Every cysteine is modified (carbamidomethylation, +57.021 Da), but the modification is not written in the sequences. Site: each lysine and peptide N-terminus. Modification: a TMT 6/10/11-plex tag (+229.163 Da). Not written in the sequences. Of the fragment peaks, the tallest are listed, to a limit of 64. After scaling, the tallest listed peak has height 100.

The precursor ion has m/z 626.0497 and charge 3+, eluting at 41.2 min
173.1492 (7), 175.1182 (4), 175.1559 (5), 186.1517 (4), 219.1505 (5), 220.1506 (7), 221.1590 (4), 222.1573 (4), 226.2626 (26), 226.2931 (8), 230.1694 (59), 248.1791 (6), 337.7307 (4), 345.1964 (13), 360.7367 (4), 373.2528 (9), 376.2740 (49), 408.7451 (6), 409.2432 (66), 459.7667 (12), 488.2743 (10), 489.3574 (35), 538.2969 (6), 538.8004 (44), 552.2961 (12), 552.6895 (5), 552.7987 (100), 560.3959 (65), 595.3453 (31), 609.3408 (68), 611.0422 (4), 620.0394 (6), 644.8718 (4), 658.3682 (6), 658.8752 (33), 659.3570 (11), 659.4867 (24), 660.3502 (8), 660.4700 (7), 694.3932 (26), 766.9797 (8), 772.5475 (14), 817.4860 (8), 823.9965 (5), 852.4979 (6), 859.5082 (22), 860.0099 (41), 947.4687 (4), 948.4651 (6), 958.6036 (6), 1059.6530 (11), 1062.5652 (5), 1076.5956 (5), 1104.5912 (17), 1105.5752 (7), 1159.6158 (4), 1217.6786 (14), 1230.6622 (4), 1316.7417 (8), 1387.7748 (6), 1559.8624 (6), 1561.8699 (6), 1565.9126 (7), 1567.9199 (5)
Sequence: DKDTGELVALK
Estimated confidence: near certain
Alternative assignments: -
Mods: only the fixed ones | Formula: C75[13C]12H149N16[15N]3O25 | Explained intensity: 61% | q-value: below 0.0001 | Protein match: Cyclin-dependent kinase 12 (CDK12, Q9NYV4) | Neutral mass: 1875.127 Da
Annotated peaks: {"b6++": 552.7987, "b7++": 609.3408, "b3++": 409.2432, "y3": 560.3959, "cleaved tag": 230.1694, "y1": 376.2740, "y2": 489.3574, "b8++": 658.8752, "b9++": 694.3932, "b6": 1104.5912, "b7": 1217.6786, "y5": 772.5475, "b1": 345.1964, "b4++": 459.7667, "y8": 1059.6530, "b5++": 488.2743, "b8": 1316.7417, "b3": 817.4860, "precursor-H2O+++": 620.0394, "y7": 958.6036, "b9": 1387.7748, "a6": 1076.5956}

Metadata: The analysed material came from Homo sapiens. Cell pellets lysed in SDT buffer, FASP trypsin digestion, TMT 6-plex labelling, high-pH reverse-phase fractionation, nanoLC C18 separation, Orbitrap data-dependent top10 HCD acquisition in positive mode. Sample details: strain: SaOS-2; material: osteosarcoma cells; tmt mix: MST4 overexpression and empty vector control, three replicates each. Digestion enzyme: trypsin. Fragmentation: HCD; instrument: Orbitrap Fusion.